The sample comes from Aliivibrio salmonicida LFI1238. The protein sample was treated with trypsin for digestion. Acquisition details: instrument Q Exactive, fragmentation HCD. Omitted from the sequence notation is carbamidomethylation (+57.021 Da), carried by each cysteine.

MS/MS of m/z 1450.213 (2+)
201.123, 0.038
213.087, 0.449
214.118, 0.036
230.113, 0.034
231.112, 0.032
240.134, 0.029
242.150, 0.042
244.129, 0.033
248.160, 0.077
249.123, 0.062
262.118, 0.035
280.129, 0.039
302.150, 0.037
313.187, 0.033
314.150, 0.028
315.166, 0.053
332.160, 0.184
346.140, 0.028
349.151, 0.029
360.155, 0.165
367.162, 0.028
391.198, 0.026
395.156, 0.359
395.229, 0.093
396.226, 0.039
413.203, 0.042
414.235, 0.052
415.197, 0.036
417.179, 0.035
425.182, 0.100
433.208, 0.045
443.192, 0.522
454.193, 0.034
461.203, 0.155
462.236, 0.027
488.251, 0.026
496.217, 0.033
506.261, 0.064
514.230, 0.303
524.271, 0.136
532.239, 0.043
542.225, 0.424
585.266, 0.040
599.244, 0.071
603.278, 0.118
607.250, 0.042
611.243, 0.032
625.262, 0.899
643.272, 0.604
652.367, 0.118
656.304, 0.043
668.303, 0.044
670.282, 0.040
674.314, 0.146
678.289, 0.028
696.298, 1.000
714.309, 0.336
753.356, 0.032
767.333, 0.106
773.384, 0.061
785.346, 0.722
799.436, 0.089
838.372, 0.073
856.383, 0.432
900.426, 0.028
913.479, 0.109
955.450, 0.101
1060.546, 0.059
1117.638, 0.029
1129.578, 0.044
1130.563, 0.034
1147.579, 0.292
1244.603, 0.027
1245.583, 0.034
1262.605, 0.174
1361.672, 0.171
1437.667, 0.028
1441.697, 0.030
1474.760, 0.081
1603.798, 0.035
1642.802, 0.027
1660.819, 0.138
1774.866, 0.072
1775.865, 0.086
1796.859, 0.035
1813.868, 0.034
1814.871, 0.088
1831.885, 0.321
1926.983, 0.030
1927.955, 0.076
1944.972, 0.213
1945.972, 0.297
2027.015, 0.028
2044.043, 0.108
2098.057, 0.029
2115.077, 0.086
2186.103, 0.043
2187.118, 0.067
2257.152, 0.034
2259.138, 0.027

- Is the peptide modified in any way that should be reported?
  Yes, specifically cyclisation to pyroglutamate on the N-terminus.

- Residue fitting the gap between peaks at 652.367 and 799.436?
  A residue mass of 147.068, that of phenylalanine (F), matches the observed gap of 147.069.

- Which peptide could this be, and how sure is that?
  (-17.03)-QAPDFTAAAVLGNGEIVDSFNFKEFTK
Chance of being right: 99%

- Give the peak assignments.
  213.087 internal PD
214.118 internal AAA
231.112 internal FT-18
242.150 internal AAV
244.129 internal TAA
248.160 y2
249.123 internal FT
262.118 b3-18
280.129 b3
313.187 internal AAAV
315.166 internal TAAA
349.151 internal SFN
360.155 internal PDF
367.162 a4
391.198 internal FTAA
395.156 b4
395.229 y3
461.203 internal PDFT
496.217 internal SFNF
506.261 y4-18
514.230 a5
524.271 y4
532.239 internal PDFTA
542.225 b5
603.278 internal PDFTAA
625.262 b6-18
643.272 b6
652.367 y5
696.298 b7-18
714.309 b7
767.333 b8-18
785.346 b8
799.436 y6
838.372 b9-18
856.383 b9
913.479 y7
955.450 b10
1060.546 y8
1147.579 y9
1244.603 y10-18
1245.583 y10-17
1262.605 y10
1361.672 y11
1441.697 parent-17(2+)
1474.760 y12
1603.798 y13
1642.802 y14-18
1660.819 y14
1774.866 y15
1775.865 y15 13C
1813.868 y16-18
1814.871 y16-17
1831.885 y16
1927.955 y17-17
1944.972 y17
1945.972 y17 13C
2027.015 y18-17
2044.043 y18
2098.057 y19-17
2115.077 y19
2186.103 y20
2187.118 y20 13C
2257.152 y21

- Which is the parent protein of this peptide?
  Thioredoxin peroxidase (VSAL_I2441, B6EK71), residues 7 to 33.

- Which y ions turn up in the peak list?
  y2, y3, y4, y5, y6, y7, y8, y9, y10, y11, y12, y13, y14, y15, y16, y17, y18, y19, y20 and y21.

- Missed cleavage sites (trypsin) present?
  1 found, after K23.